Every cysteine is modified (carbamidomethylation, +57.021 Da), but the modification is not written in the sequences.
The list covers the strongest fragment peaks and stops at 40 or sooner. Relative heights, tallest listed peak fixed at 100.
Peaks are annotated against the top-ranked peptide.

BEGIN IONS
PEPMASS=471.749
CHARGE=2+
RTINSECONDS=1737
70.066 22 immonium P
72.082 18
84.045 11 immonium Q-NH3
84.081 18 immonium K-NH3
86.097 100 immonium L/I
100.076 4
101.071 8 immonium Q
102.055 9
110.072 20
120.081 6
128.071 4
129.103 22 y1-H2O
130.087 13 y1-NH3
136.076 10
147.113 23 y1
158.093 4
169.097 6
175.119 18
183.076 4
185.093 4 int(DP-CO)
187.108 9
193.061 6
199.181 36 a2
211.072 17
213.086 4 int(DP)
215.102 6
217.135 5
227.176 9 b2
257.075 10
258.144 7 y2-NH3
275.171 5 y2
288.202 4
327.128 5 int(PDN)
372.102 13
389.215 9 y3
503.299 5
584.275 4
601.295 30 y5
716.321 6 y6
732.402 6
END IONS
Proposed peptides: {"ILDPDNQK": 0.99}
Chemical formula: C40H67N11O15; Monoisotopic mass: 941.4818 Da; Matched intensity: 63%; Backbone bonds with an ion: 5 of 7; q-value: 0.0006; Source protein: E3 ubiquitin-protein ligase RBBP6 (rbpl-1, O62235); Residues: 272-279; Residues whose order the peaks leave open: P4-D5

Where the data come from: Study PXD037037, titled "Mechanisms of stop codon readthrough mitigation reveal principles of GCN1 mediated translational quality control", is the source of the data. Species listed for the study: Caenorhabditis elegans and Homo sapiens. Proteolysis: trypsin. Tandem mass spectra were obtained on Q Exactive HF by means of HCD fragmentation.